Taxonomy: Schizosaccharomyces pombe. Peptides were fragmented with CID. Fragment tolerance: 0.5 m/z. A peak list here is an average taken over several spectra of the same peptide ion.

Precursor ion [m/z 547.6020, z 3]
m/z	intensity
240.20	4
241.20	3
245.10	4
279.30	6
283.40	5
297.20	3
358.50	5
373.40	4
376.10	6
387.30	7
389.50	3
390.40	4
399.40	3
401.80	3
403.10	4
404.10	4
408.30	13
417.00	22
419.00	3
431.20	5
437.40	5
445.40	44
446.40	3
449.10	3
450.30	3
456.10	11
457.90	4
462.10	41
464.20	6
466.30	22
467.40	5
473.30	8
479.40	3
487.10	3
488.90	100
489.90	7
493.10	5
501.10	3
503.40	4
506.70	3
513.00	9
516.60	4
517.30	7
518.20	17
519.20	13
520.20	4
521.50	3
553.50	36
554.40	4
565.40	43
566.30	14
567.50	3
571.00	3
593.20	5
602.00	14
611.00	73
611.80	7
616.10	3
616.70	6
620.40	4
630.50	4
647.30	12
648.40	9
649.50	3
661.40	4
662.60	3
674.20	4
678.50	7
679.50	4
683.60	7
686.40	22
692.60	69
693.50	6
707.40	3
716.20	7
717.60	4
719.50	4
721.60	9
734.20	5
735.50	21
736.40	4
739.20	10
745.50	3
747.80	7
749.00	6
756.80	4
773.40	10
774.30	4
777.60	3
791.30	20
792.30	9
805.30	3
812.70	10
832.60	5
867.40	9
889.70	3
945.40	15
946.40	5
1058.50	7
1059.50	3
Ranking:
  QEYDESGPGIVYRK (prob. 99%)
Mods: none
Molecular formula: C72H109N19O25
Share of listed intensity explained: 60%
Backbone bonds with an ion: 10 of 13
From protein: Actin (act1, P10989)
Protein positions: 360-373
Order not fixed by the main ion series: Q1-E2, Y12-K14
Peaks accounted for: 488.90 (y9++), 611.00 (y11++), 692.60 (y12++), 445.40 (y8++), 565.40 (y4), 462.10 (y12+++), 553.50 (y10++), 466.30 (y3), 417.00 (y7++), 735.50 (y6), 791.30 (b7-H2O), 518.20 (b4-H2O), 945.40 (b9-H2O), 566.30 (y4 iso1), 602.00 (y11-H2O++), 647.30 (b5-H2O), 792.30 (b7-H2O iso1), 473.30 (b9-H2O++), 678.50 (y5), 946.40 (b9-H2O iso1), 832.60 (y7), 467.40 (y3 iso1), 736.40 (y6 iso1), 889.70 (y8)